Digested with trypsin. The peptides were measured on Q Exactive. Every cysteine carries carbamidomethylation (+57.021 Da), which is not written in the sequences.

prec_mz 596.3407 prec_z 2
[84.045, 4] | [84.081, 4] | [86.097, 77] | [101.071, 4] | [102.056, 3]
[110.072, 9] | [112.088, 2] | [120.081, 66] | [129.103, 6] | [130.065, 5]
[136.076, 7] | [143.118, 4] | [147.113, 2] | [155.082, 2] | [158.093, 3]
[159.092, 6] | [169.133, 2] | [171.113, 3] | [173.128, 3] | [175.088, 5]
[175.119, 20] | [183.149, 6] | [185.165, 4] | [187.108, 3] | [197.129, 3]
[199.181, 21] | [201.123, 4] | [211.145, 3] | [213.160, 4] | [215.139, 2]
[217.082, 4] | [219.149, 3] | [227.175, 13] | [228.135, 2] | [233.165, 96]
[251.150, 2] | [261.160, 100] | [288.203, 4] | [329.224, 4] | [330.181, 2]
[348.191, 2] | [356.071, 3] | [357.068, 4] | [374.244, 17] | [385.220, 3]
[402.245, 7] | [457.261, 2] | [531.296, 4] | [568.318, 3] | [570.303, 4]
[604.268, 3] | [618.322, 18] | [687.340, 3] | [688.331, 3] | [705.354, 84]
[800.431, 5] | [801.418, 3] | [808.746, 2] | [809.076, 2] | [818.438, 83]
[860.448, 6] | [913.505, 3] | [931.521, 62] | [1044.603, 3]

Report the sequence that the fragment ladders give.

The 2+ precursor ion, m/z 596.3407, has neutral mass 1190.667 Da.

y series, reading in from the C-terminus, initial value water plus a proton (19.018):
y1 175.119: +156.101 = R
y2 288.203: +113.084 = L/I
y3 402.245: +114.042 = N
y5 618.322: +216.077 = a gap consistent with D + T, or E + S
y6 705.354: +87.032 = S
y7 818.438: +113.084 = L/I
y8 931.521: +113.083 = L/I
y9 1044.603: +113.082 = L/I
Intact peptide (MH+) less the final y ion: 147.07 = F

We read the b series from the N-terminus, starting from a proton (1.007):
b2 261.160: +260.153 = a gap consistent with F + L/I
b3 374.244: +113.084 = L/I

Result: FLLLS<216.077>NLR, incomplete where a mass is shown. Leu and Ile weigh the same, so both are written L.

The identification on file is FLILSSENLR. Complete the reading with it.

The gap of 216.077 is SE, calculated 216.075.
Its calculated mass is 1190.666 Da, and the precursor gives 1190.667.

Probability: 0.99
Assignments: 84.045 Imm-E-18; 86.097 Imm-L/I; 102.056 Imm-E; 112.088 Imm-R-17; 120.081 Imm-F; 158.093 y1-17; 173.128 internal LS-28; 175.119 y1; 199.181 internal LI-28; 201.123 internal LS; 217.082 internal SE; 227.175 internal LI; 228.135 internal NL; 233.165 a2; 261.160 b2; 288.203 y2; 374.244 b3; 385.220 y3-17; 402.245 y3; 457.261 y8-18^2; 618.322 y5; 687.340 y6-18; 688.331 y6-17; 705.354 y6; 800.431 y7-18; 801.418 y7-17; 818.438 y7; 913.505 y8-18; 931.521 y8; 1044.603 y9